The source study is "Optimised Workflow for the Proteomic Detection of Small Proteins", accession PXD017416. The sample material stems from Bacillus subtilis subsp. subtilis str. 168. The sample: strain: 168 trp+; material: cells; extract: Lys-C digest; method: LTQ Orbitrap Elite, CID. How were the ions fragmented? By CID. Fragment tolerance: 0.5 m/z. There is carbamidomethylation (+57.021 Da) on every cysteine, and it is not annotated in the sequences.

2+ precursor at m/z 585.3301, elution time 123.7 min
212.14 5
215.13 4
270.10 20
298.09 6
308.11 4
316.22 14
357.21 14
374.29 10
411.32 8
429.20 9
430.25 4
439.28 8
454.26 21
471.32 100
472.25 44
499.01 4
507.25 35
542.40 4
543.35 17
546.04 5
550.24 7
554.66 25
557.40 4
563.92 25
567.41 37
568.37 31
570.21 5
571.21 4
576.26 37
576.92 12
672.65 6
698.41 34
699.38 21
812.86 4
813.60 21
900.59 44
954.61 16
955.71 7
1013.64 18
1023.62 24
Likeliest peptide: [+43.0058]-ILSDLNPNIK
Probability: 90%
Alternative assignments: none found
Molecular formula: C51H88N14O17
Precursor error: +0.4 ppm
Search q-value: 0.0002
Stretches of unproven order: L5-N6, N8-I9
Assigned peaks:
270.10 → b2
357.21 → b3
374.29 → y3
454.26 → b4-H2O or y4-NH3
471.32 → y4
507.25 → y9++
557.40 → a5
567.41 → b5-H2O
576.26 → prec-H2O++
698.41 → y6
813.60 → y7
900.59 → y8
1013.64 → y9
1023.62 → b9